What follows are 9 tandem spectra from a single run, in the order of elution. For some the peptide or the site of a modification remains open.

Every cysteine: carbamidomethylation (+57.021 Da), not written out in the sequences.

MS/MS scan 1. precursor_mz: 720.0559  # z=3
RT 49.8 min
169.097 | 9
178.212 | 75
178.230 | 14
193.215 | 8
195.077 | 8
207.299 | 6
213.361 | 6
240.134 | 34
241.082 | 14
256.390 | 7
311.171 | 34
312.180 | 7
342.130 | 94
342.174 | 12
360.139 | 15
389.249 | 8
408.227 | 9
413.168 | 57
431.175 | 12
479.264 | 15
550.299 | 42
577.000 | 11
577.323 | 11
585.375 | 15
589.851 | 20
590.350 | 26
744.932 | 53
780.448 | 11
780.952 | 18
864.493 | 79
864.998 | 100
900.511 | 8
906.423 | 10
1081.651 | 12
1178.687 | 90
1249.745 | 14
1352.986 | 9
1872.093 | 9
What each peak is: 389.249 [y2+] | 585.375 [y4+] | 1081.651 [y9+] | 1178.687 [y10+] | 589.851 [y10++] | 1249.745 [y11+] | 744.932 [y14++] | 780.448 [y15++] | 864.493 [y17++] | 360.139 [b3+] | 431.175 [b4+] | 241.082 [b2-H2O+] | 342.130 [b3-H2O+] | 413.168 [b4-H2O+] | 169.097 [internal AP] | 240.134 [internal APA] | 311.171 [internal APAA] | 408.227 [internal PAAPA] | 479.264 [internal PAAPAA] | 590.350 [y10++ 13C] | 780.952 [y15++ 13C] | 864.998 [y17++ 13C]
Putative peptide: (ac)-SETAPAAPAAAPPAEKAPVK(gg)K
Conf.: fairly high
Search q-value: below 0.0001

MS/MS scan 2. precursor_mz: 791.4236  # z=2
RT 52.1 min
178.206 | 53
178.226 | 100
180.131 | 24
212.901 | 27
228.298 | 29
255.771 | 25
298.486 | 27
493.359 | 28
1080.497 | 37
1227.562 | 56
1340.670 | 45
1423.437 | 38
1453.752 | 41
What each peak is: 1080.497 [y8+] | 1227.562 [y9+] | 1340.670 [y10+] | 1453.752 [y11+]
Putative peptide: KLLFSSEK(gg)SSWR
Conf.: fairly high
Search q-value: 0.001

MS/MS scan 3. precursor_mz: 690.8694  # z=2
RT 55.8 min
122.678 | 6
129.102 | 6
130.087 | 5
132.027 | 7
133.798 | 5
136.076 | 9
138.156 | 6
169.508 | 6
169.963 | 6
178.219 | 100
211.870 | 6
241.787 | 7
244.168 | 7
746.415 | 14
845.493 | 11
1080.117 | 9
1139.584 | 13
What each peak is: 746.415 [y5+] | 845.493 [y6+] | 1139.584 [y8+] | 136.076 [Y immonium]
Putative peptide: QLYMVSK(gg)ELR
Conf.: fairly high
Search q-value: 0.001

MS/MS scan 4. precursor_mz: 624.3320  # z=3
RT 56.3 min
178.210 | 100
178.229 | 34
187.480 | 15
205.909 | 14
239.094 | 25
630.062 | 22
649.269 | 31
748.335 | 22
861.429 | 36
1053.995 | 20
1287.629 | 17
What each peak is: 649.269 [y5+] | 748.335 [y6+] | 861.429 [y7+]
Putative peptide: TSPQQK(gg)LIIVEGCQR
Conf.: low

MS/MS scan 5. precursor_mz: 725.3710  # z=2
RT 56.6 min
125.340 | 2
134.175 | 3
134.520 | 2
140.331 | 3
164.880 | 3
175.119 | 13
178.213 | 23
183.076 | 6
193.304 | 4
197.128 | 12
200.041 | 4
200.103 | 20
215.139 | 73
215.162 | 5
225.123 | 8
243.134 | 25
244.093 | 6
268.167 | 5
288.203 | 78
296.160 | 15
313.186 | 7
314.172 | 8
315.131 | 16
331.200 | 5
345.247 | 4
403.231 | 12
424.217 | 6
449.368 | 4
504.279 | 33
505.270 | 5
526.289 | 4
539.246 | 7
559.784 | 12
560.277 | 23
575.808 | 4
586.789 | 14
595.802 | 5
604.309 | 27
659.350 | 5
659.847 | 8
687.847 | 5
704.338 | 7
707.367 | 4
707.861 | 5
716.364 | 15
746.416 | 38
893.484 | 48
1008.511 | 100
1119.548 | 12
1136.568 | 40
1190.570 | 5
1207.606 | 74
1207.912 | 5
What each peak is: 175.119 [y1+] | 288.203 [y2+] | 403.231 [y3+] | 504.279 [y4+] | 746.416 [y5+] | 893.484 [y6+] | 1008.511 [y7+] | 1136.568 [y8+] | 1207.606 [y9+] | 604.309 [y9++] | 243.134 [b2+] | 314.172 [b3+] | 1119.548 [y8-NH3+] | 559.784 [y8-H2O++] | 560.277 [y8-NH3++] | 1190.570 [y9-NH3+] | 225.123 [b2-H2O+] | 296.160 [b3-H2O+] | 424.217 [b4-H2O+] | 539.246 [b5-H2O+] | 215.139 [a2+] | 716.364 [p-H2O++] | 200.103 [internal AQ] | 244.093 [internal QD] | 313.186 [internal IAQ] | 315.131 [internal AQD]
Putative peptide: EIAQDFK(gg)TDLR
Conf.: high
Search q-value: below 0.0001

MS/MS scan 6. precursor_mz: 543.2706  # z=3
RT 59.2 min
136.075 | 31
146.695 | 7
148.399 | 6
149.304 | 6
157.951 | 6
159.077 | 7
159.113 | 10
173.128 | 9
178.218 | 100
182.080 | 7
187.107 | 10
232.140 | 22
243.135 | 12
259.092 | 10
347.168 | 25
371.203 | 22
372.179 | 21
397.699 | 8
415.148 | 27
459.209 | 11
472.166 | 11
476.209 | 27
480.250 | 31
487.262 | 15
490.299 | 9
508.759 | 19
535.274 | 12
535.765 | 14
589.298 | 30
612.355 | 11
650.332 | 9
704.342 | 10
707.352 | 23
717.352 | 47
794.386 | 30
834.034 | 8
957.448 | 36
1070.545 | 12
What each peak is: 490.299 [y3+] | 650.332 [y4+] | 707.352 [y5+] | 794.386 [y6+] | 397.699 [y6++] | 957.448 [y7+] | 1070.545 [y8+] | 535.765 [y8++] | 187.107 [b2+] | 159.113 [a2+] | 372.179 [internal LEE] | 459.209 [internal SLEE] | 136.075 [Y immonium]
Putative peptide: VSLEEIYSGCTK(gg)K
Conf.: medium
Close rivals: VSLEEIYSGCTKK(gg) - very low
The peaks do not settle the modification site.

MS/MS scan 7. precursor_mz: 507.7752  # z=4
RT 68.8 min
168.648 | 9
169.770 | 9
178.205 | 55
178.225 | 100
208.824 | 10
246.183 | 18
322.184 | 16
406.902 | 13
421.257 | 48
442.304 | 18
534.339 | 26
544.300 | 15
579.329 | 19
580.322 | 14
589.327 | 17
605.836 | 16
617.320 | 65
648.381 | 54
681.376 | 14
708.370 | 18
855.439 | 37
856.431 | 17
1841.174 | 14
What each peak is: 246.183 [y2+] | 442.304 [y4+] | 617.320 [y9++] | 322.184 [b3+] | 421.257 [b4+] | 534.339 [b5+] | 648.381 [b6+]
Putative peptide: HLAVLNFPK(gg)YCEPVVK
Conf.: fairly high
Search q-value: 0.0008

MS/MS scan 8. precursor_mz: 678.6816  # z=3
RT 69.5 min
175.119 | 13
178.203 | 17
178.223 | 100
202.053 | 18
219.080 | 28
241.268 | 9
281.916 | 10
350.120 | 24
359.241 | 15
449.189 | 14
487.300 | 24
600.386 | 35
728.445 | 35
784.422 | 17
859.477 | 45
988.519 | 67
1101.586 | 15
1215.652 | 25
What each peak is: 175.119 [y1+] | 359.241 [y3+] | 487.300 [y4+] | 600.386 [y5+] | 728.445 [y6+] | 859.477 [y7+] | 988.519 [y8+] | 1215.652 [y10+] | 219.080 [b2+] | 350.120 [b3+] | 449.189 [b4+] | 784.422 [y12-H2O++]
Putative peptide: AM(ox)MVQK(gg)NIEMQLQAIR
Conf.: high
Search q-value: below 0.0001

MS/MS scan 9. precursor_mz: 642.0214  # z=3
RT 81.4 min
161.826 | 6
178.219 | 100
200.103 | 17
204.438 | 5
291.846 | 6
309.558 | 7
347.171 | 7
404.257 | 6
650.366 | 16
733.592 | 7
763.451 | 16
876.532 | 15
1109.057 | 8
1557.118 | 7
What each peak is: 650.366 [y5+] | 763.451 [y6+] | 876.532 [y7+] | 200.103 [b2+] | 347.171 [b3+]
Putative peptide: AQFVMTQK(gg)LLFLQSR
Conf.: fairly high
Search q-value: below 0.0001

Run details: The sample under study is from Homo sapiens. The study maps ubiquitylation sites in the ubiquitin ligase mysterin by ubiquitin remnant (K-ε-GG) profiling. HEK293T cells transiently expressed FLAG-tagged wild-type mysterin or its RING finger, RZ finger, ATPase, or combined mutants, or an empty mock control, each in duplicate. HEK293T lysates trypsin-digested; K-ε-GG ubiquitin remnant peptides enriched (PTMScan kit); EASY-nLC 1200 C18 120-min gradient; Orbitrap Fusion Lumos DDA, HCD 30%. Sample details: strain: HEK293T; material: cells; extract: K-ε-GG ubiquitin remnant peptide enrichment. Digested with trypsin. Acquisition: HCD on Orbitrap Fusion Lumos.